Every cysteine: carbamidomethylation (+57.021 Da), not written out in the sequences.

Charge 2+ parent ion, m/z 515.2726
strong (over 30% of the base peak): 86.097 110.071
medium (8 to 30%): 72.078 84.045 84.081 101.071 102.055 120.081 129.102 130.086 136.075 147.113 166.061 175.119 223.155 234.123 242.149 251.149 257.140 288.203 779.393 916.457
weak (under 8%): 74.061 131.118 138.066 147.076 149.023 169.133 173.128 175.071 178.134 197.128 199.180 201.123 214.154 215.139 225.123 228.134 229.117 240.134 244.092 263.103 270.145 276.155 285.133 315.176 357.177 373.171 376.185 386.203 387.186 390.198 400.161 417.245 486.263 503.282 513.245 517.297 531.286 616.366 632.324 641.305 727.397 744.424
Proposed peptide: IHFDLQEK - high, 99%
Elemental formula: C47H72N12O14; Calculated monoisotopic mass: 1028.5291 Da; Cleavages seen: 6 of 7; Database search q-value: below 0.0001; Protein match: Voltage-dependent anion-selective channel protein 1 (G4VN15); Position in protein: 52-59; Precursor neutral mass: 1028.531 Da; Residues the ladder does not order: L5-Q6
Interpreted peaks: immonium E-H2O = 84.045 | immonium K-NH3 = 84.081 | immonium L/I = 86.097 | immonium Q = 101.071 | immonium E = 102.055 | immonium H = 110.071 | immonium F = 120.081 | y1-H2O = 129.102 | y1-NH3 = 130.086 | y1 = 147.113 | int DL-CO = 201.123 | int LQ-CO = 214.154 | a2 = 223.155 | int DL = 229.117 | int LQ = 242.149 | b2 = 251.149 | int HF-CO = 257.140 | int FD = 263.103 | y2 = 276.155 | int HF = 285.133 | int DLQ = 357.177 | int FDL = 376.185 | y3-H2O = 386.203 | y3-NH3 = 387.186 | y6^2 = 390.198 | int HFD = 400.161 | b4 = 513.245 | y4 = 517.297 | y5 = 632.324 | y6 = 779.393 | y7 = 916.457

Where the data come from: Sampled organism(s): Schistosoma mansoni. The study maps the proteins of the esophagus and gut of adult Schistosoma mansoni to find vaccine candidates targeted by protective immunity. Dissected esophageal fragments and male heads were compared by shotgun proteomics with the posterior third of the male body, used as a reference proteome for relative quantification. Sample details: material: male head; time: adult, 45 days after mouse infection; sex: male. Proteins were subjected to digestion with trypsin.